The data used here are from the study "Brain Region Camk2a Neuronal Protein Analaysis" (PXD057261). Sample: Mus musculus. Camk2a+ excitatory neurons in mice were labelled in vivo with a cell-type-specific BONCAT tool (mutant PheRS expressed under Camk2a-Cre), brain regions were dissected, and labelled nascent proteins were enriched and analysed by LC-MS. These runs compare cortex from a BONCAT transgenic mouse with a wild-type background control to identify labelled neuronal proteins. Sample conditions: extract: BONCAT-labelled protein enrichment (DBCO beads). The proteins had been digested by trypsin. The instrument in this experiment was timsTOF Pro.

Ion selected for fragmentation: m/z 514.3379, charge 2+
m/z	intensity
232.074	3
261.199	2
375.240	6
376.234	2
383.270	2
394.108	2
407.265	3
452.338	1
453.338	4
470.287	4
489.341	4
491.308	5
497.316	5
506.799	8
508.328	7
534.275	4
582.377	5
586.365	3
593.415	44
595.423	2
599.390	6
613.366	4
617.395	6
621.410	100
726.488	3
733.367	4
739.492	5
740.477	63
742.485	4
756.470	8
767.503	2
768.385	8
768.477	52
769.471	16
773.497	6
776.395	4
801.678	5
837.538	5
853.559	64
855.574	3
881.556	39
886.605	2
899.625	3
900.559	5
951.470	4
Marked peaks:
407.265 → y3 +FLK
617.395 → y5 +PI
773.497 → y6 +R
886.605 → y7 +I
508.328 → b4
621.410 → b5 +I
768.477 → b6 +F
881.556 → b7 +L
756.470 → y6-NH3
376.234 → b6-NH3^2
383.270 → a3
593.415 → a5
740.477 → a6
Peptide: [Formyl]-IIRPIFLK
Match confidence: likely, 80%
Precursor neutral mass: 1026.661 Da